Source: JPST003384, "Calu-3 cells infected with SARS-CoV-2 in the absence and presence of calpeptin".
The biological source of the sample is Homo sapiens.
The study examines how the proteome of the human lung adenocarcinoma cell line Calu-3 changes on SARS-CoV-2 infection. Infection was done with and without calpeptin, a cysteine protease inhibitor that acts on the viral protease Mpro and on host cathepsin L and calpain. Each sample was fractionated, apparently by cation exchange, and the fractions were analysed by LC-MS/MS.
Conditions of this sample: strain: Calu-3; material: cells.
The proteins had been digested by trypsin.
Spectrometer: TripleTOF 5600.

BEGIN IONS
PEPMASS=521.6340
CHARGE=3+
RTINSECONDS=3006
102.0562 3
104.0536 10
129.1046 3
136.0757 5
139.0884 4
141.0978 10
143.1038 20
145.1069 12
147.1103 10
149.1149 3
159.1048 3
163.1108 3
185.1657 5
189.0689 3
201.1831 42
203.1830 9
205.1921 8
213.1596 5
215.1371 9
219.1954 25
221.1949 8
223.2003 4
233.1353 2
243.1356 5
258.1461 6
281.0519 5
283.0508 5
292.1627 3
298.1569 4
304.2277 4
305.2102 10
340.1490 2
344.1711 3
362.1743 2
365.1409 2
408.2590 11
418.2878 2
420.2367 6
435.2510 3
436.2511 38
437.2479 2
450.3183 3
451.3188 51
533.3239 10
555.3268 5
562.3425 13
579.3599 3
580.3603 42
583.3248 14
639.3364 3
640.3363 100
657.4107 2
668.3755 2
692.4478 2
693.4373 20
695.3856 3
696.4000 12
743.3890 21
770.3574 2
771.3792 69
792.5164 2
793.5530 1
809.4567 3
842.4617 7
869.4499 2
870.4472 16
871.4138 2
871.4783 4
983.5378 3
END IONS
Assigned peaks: y1 at 451.3188, y2 at 580.3603, y3 at 693.4373, y4 at 792.5164, b1 at 436.2511, b2 at 583.3248, b3 at 640.3363, b4 at 771.3792, b5 at 870.4472, b6 at 983.5378, y2-H2O at 562.3425, a1 at 408.2590, a2 at 555.3268, a4 at 743.3890, VL-CO internal at 185.1657, GM internal at 189.0689, VL internal at 213.1596, LE-CO internal at 215.1371, LE internal at 243.1356, immonium E at 102.0562, immonium M at 104.0536, tag ion at 305.2102
Candidate: [+304.2054]-MFGMVLEK[+304.2054]
Match confidence: very strong, 99%
Modifications: an iTRAQ 8-plex tag on the N-terminus and an iTRAQ 8-plex tag on K8; Molecular formula: C57[13C]14H119N15[15N]2O17S2; Monoisotopic mass: 1561.8822 Da; Matched intensity: 62%; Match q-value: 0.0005; From protein: Exportin-2 (CSE1L, P55060); Protein positions: 817-824; Taxon: Homo sapiens; Precursor neutral mass: 1561.880 Da; Order taken from the database: none